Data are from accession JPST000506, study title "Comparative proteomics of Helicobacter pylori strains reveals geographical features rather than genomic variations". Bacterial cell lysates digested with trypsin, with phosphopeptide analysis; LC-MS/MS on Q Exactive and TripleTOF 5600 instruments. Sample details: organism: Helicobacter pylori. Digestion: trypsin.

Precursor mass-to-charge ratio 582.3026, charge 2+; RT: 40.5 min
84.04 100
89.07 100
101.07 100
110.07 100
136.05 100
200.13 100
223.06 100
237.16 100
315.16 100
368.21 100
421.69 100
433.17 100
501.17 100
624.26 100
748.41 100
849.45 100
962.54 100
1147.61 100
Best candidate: NSLTTLAMGGAK, fairly confident
Formula: C48H86N14O17S
Monoisotopic mass: 1162.6016 Da
Intensity explained: 22%
Protein match: NADP-specific glutamate dehydrogenase (gdhA, P55990)
Protein positions: 113-124
Species: Helicobacter pylori
Order taken from the database: N1-S2, T5-K12
Peak annotations:
- 748.41: y8
- 849.45: y9
- 962.54: y10
- 315.16: b3